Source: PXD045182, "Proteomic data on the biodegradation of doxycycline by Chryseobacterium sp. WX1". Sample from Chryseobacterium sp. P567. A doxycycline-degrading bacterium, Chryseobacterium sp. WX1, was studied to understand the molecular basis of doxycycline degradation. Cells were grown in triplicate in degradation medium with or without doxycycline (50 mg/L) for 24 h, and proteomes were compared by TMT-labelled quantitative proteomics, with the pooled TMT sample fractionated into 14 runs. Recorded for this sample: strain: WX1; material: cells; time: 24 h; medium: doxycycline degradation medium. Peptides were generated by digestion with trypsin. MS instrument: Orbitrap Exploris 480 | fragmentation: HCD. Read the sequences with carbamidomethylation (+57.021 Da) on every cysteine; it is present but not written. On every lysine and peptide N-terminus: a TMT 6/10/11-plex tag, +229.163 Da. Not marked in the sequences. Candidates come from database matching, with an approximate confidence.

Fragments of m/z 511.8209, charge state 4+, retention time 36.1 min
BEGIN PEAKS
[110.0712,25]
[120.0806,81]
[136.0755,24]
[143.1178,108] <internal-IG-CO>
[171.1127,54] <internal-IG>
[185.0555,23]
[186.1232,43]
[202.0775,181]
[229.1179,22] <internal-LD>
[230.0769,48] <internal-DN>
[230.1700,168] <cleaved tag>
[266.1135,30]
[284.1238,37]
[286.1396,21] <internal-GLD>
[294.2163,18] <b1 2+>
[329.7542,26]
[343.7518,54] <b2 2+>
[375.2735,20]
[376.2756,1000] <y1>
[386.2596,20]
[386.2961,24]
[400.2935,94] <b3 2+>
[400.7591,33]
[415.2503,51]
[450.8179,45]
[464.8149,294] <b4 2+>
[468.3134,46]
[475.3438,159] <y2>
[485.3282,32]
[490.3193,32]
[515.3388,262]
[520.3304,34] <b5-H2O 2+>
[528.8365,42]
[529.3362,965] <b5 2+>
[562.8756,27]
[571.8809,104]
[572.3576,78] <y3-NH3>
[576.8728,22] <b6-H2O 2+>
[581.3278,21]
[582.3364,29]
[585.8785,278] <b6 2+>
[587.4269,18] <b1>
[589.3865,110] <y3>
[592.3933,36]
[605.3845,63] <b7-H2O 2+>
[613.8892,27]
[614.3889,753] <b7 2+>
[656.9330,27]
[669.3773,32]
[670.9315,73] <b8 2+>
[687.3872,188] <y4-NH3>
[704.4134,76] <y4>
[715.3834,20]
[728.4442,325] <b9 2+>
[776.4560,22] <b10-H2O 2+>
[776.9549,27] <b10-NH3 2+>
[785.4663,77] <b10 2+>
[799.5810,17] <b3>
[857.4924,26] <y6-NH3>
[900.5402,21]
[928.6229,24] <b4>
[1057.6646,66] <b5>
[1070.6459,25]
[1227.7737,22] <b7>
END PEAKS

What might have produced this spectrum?
KVLEEIGLDNVK, near certain, 99%

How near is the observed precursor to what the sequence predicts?
The theoretical m/z is 511.8210, which gives an error of -0.2 ppm.

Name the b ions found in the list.
b1, b2, b3, b4, b5, b6, b7, b8, b9 and b10.

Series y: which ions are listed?
y1, y2, y3 and y4.